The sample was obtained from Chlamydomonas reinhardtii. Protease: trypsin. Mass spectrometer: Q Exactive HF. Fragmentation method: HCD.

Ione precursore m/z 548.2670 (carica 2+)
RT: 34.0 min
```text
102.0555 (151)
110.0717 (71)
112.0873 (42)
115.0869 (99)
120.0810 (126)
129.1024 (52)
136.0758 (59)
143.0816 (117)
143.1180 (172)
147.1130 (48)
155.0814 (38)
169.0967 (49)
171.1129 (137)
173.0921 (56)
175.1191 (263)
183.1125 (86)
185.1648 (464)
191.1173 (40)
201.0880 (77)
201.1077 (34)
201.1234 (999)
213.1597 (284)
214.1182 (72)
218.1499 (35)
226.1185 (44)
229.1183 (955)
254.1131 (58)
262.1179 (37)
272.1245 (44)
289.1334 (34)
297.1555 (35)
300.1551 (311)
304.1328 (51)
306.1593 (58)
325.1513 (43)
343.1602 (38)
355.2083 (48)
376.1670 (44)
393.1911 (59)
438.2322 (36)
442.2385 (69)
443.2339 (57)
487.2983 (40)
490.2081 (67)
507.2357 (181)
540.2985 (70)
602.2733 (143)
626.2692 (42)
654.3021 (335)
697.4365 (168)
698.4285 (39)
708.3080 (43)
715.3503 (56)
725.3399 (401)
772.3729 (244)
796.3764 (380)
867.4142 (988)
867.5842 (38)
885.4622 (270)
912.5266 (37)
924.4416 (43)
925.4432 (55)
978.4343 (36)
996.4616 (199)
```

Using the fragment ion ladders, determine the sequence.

The precursor ion at m/z 548.2670 carries charge 2+, so its neutral mass is 1094.519 Da.

y series from the C-terminal end, starting value H2O + H+ (19.018):
y1 175.1191: +156.1013 = R
y2 306.1593: +131.0402 = M
y3 393.1911: +87.0318 = S
y4 507.2357: +114.0446 = N
y5 654.3021: +147.0664 = F
y6 725.3399: +71.0378 = A
y7 796.3764: +71.0365 = A
y8 867.4142: +71.0378 = A
y9 996.4616: +129.0474 = E
Step from the last y ion to MH+: 99.07 = V

Beginning at a proton (1.007), read the b ions from the N-terminus:
b2 229.1183: +228.1110 = a gap (could be D + L/I, or E + V, or M + P, in either order)
b3 300.1551: +71.0368 = A

Calculated mass 1094.518 Da; matched peptide VEAAAFNSMR.

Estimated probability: 0.99
Matched peaks: immonium E at 102.0555, immonium R-NH3 at 112.0873, AA-CO internal at 115.0869, immonium F at 120.0810, AA internal at 143.0816, EA-CO internal at 173.0921, y1 at 175.1191, EA internal at 201.0880, a2 at 201.1234, AAA internal at 214.1182, b2 at 229.1183, EAA-H2O internal at 254.1131, FN internal at 262.1179, EAA internal at 272.1245, y2-NH3 at 289.1334, b3 at 300.1551, y2 at 306.1593, EAAA internal at 343.1602, y3-NH3 at 376.1670, y3 at 393.1911, y4-NH3 at 490.2081, y4 at 507.2357, y5 at 654.3021, y6-NH3 at 708.3080, y6 at 725.3399, y7 at 796.3764, y8 at 867.4142, y9 at 996.4616